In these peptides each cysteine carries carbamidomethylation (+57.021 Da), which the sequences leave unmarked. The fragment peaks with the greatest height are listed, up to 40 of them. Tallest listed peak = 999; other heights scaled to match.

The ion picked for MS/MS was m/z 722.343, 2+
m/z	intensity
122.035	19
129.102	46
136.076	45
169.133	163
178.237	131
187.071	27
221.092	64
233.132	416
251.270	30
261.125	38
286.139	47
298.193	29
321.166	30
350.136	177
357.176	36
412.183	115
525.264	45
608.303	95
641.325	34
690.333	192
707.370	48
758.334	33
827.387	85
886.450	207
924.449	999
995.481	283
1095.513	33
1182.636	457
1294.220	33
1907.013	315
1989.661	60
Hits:
#1 YGEVAPPSEGFYK	strong, 90%
Modified residues: none
Monoisotopic mass: 1442.6718 Da
Intensity explained: 41%
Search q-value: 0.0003
Species: Trichoplusia ni
Precursor neutral mass: 1442.671 Da
Explained peaks: 129.102 [y1-H2O+], 136.076 [imm(Y)], 221.092 [b2+], 286.139 [internal-GEV], 350.136 [b3+], 357.176 [internal-GEVA], 827.387 [y7+], 924.449 [y8+], 995.481 [y9+]

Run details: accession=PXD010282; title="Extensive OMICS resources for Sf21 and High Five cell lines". Species in the dataset: Spodoptera frugiperda and Trichoplusia ni. The sample: strain: High Five; material: cells; extract: tryptic peptides, high pH reversed-phase prefractionated; method: MaxQuant Andromeda peak list, HCD FTMS. Enzyme: trypsin. Note that fragments of known charge are reported as if singly charged.